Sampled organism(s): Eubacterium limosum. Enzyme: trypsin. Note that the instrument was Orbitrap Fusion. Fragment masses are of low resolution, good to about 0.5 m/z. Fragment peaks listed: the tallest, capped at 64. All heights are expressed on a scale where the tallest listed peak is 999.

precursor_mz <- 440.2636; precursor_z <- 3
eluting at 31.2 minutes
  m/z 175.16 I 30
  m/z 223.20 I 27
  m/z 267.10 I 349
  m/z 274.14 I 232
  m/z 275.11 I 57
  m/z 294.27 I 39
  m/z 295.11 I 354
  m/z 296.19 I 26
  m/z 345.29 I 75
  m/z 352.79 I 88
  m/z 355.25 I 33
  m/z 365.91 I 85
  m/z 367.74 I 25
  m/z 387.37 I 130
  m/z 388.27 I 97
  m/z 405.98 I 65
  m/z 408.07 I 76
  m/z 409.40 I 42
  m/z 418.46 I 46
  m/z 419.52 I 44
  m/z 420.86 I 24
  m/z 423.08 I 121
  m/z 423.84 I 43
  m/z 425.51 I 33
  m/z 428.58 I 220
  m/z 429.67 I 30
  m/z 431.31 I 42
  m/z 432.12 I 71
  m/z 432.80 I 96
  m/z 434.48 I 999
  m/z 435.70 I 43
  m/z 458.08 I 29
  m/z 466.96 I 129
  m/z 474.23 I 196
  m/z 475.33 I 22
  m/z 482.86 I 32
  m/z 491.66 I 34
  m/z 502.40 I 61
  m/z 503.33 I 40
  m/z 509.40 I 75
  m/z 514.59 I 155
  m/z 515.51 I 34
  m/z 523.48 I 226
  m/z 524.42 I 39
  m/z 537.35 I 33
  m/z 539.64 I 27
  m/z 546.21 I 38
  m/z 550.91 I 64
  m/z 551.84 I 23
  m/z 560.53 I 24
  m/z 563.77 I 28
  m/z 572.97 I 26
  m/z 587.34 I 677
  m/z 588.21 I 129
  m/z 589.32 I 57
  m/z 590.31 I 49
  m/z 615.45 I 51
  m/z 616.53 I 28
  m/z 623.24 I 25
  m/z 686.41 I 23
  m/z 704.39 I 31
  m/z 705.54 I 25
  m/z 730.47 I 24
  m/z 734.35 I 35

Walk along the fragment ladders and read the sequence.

Converting the precursor at m/z 440.2636 (3+) to neutral mass gives 1317.769 Da.

y series | from C-terminus | start H2O + H+ (19.018):
y1 175.16: +156.14 = R
y2 274.14: +98.98 = V
y3 387.37: +113.23 = L/I
y4 474.23: +86.86 = S
y6 704.39: +230.16 = possibly D + D, or E + T, or M + V (order not shown)
How far from the last y ion to MH+? 614.39 = a gap (residues unknown)

Reading the b ions from the N-terminus, with a proton (1.007) as the start:
b? 355.25: +354.24 = a gap (residues unknown)
b? 502.40: +147.15 = F
b? 615.45: +113.05 = L/I
b? 730.47: +115.02 = D

From b 730.47, y 474.23 and the neutral mass: 115.08 = D

Together the steps give [gap 354.24]FLDDSLVR, with each open stretch written as its mass. L is written for L/I.

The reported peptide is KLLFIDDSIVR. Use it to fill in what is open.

KLL weighs 354.263, for the gap of 354.24.
Peptide mass: 1317.766 Da (calculated).

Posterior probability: 99%
Fragment assignments: 175.16 y1 +R, 274.14 y2 +V, 387.37 y3 +I, 474.23 y4 +S, 295.11 y5^2 +D, 704.39 y6 +D, 352.79 y6^2, 355.25 b3 +KLL, 502.40 b4 +F, 615.45 b5 +I, 730.47 b6 +D, 365.91 b6^2, 423.08 b7^2 +D, 466.96 b8^2 +S, 523.48 b9^2 +I, 514.59 b9-18^2, 434.48 p-18^3, 475.33 y4+i